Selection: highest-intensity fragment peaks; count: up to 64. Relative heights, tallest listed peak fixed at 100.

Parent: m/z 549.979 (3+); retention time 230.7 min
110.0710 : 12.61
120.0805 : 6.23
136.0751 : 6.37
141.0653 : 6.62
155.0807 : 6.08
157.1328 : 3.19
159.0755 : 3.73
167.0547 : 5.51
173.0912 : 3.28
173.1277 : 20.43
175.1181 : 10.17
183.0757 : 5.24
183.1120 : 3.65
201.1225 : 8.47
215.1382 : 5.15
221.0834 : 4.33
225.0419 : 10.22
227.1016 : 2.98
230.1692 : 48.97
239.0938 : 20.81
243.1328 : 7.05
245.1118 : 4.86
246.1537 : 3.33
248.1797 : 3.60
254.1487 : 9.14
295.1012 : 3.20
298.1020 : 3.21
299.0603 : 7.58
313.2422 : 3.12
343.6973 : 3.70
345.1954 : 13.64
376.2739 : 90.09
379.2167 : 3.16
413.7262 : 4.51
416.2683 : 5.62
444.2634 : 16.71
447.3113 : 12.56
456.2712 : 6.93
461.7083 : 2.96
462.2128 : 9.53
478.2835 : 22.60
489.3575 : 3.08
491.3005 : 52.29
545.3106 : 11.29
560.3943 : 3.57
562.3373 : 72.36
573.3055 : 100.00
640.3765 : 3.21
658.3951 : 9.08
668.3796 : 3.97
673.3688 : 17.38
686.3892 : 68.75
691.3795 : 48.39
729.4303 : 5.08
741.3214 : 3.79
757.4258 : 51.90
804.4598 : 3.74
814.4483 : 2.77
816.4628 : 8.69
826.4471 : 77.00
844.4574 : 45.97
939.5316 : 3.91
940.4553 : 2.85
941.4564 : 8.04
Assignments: 376.2739 -> y1 +K[+229.1629], 491.3005 -> y2 +D, 246.1537 -> y2(2+), 562.3373 -> y3 +A, 691.3795 -> y4 +E, 804.4598 -> y5 +I, 345.1954 -> b1 +[+229.1629]-D, 444.2634 -> b2 +V, 573.3055 -> b3 +E, 686.3892 -> b4 +L, 757.4258 -> b5 +A, 844.4574 -> b6 +S, 673.3688 -> y4-H2O, 668.3796 -> b4-H2O, 826.4471 -> b6-H2O, 939.5316 -> b7-H2O, 416.2683 -> a2, 545.3106 -> a3, 658.3951 -> a4, 729.4303 -> a5, 816.4628 -> a6, 141.0653 -> int. AS-H2O, 159.0755 -> int. AS, 173.1277 -> int. SI-CO, 183.1120 -> int. SI-H2O, 201.1225 -> int. SI, 215.1382 -> int. EL-CO, 243.1328 -> int. EL, 230.1692 -> cleaved tag
Rank 1: [+229.1629]-DVELASIEADK[+229.1629] (confidence 0.99)
Calculated mass: 1646.9133 Da; Share of listed intensity explained: 78%; Source protein: Coiled-coil flagellar protein (MBO2, Q8S4W6); Protein positions: 284-294; Species: Chlamydomonas reinhardtii; Observed mass: 1646.915 Da; Residues the ladder does not order: none

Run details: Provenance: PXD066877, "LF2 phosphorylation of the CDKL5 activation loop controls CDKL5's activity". Species sampled: Chlamydomonas reinhardtii. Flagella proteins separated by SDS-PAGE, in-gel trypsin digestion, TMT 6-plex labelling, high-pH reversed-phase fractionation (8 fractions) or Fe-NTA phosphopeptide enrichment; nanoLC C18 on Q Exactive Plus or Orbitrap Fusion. The sample: method: TMT 6-plex, Q Exactive Plus. Digestion: trypsin. Fragment ions were generated by HCD.